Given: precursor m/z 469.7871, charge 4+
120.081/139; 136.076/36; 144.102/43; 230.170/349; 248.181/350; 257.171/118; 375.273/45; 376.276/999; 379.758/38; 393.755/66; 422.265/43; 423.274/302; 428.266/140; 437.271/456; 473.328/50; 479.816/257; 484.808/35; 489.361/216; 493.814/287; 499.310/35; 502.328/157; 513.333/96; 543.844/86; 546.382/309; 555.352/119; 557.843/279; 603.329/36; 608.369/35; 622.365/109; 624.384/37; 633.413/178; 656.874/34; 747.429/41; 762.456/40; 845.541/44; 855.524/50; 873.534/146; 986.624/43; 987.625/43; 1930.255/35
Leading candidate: [TMT6plex]-RLTVSSLQESGLK[TMT6plex], 99%
Mods: a TMT 6/10/11-plex tag on the N-terminus and a TMT 6/10/11-plex tag on K13
Bonds covered: 8 of 12
Protein match: Filamin-A (FLNA, P21333)
Position in protein: 2334-2346
Species: Homo sapiens
Observed mass: 1875.119 Da
Stretches of unproven order: R1-S5
Peaks accounted for: [(376.276, "y1"), (437.271, "b6^2+"), (230.170, "whole tag"), (546.382, "y3"), (493.814, "b7^2+"), (557.843, "b8^2+"), (489.361, "y2"), (633.413, "y4"), (873.534, "b6"), (428.266, "b6-H2O^2+"), (622.365, "b9^2+"), (393.755, "b5^2+"), (855.524, "b6-H2O"), (845.541, "a6"), (987.625, "b7 isotope"), (986.624, "b7"), (762.456, "y5"), (484.808, "b7-H2O^2+"), (656.874, "b10-H2O^2+")]

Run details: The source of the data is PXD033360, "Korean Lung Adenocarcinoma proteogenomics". The biological material was derived from Homo sapiens. Sample conditions: material: lung tissue; clinical group: never-smoker lung adenocarcinoma without EGFR or ALK alteration; extract: tryptic peptides, high-pH reversed-phase fraction, global proteome; fraction: 12. The proteins underwent trypsin digestion. Instrument and fragmentation method: Q Exactive, HCD.